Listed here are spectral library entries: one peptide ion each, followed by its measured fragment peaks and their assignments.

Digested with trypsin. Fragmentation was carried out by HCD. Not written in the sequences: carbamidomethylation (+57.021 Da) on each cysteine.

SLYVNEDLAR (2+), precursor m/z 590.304
145.778 | 4
147.113 | 9
159.092 | 6
159.113 | 10
160.750 | 4
163.852 | 5
169.095 | 4
173.129 | 79 [a2]
175.119 | 13 [y1]
182.750 | 5
183.149 | 24
185.164 | 7
187.108 | 11
201.123 | 38 [b2]
211.143 | 12
223.155 | 12
234.145 | 6
235.144 | 28
243.095 | 28
244.094 | 7
251.150 | 24
263.104 | 5
276.135 | 13
285.157 | 6
339.203 | 11
345.750 | 7
355.346 | 6
359.240 | 32 [y3]
360.187 | 8
364.188 | 7 [b3]
378.198 | 45
388.116 | 63
474.271 | 10 [y4]
477.268 | 50
508.253 | 6
534.315 | 13
546.200 | 7
562.281 | 6
574.198 | 12
602.325 | 6
603.308 | 21 [y5]
617.336 | 41
716.402 | 25
717.351 | 100 [y6]
729.427 | 9
776.424 | 39
790.421 | 7
816.422 | 61 [y7]
857.490 | 13
865.418 | 9
970.560 | 12
979.479 | 61 [y8]
980.502 | 44
Probability: 99%